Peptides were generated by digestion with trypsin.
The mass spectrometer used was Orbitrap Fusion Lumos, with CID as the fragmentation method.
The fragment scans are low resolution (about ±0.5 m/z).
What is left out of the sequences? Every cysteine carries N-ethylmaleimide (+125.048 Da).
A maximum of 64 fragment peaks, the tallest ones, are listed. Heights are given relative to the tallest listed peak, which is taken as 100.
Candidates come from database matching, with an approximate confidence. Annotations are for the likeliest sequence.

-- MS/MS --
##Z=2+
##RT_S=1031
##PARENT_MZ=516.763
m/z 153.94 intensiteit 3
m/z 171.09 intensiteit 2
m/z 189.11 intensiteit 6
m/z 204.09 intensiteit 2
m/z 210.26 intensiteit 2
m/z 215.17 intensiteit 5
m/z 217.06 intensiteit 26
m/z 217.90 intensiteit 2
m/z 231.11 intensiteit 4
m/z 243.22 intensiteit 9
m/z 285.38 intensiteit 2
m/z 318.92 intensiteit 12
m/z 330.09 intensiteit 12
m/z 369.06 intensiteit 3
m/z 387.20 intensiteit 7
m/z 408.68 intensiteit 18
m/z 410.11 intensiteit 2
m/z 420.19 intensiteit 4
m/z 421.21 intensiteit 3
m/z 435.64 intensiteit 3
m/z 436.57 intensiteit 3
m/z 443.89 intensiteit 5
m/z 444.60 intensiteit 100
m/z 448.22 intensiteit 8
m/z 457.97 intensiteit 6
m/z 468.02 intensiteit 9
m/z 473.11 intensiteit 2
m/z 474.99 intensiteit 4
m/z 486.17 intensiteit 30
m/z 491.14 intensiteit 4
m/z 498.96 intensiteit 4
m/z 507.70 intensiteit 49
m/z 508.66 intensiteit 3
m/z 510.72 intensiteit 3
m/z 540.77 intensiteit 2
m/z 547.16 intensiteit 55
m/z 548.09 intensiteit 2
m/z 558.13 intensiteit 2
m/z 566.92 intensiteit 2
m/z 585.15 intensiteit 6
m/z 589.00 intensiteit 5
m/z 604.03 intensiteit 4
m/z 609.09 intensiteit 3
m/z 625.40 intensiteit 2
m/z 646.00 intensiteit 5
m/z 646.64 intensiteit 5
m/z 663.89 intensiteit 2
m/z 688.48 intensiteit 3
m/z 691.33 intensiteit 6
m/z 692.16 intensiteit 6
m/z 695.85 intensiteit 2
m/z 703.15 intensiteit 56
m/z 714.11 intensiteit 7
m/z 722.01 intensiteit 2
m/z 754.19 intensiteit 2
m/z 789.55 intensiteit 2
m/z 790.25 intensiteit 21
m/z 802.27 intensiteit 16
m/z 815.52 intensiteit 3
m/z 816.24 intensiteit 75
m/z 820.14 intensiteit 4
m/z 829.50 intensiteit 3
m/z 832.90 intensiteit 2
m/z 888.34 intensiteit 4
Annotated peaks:
- 204.09: y2 +GK
- 318.92: y3 +D
- 448.22: y4 +E
- 547.16: y5 +V
- 703.15: y7 +GV
- 816.24: y8 +L
- 408.68: y8++
- 217.06: b2 +SE
- 330.09: b3 +L
- 387.20: b4 +G
- 486.17: b5 +V
- 585.15: b6 +V
- 369.06: b4-H2O
- 468.02: b5-H2O
- 189.11: a2
- 507.70: precursor-H2O++
- 548.09: y5 13C
Best hit: SELGVVEDGK (0.99)
Molecular formula: C43H73N11O18 | Calculated mass: 1031.5135 Da | Matched intensity: 56% | Bonds covered: 7 of 9 | Observed mass: 1031.511 Da | Order not fixed by the main ion series: S1-E2, G9-K10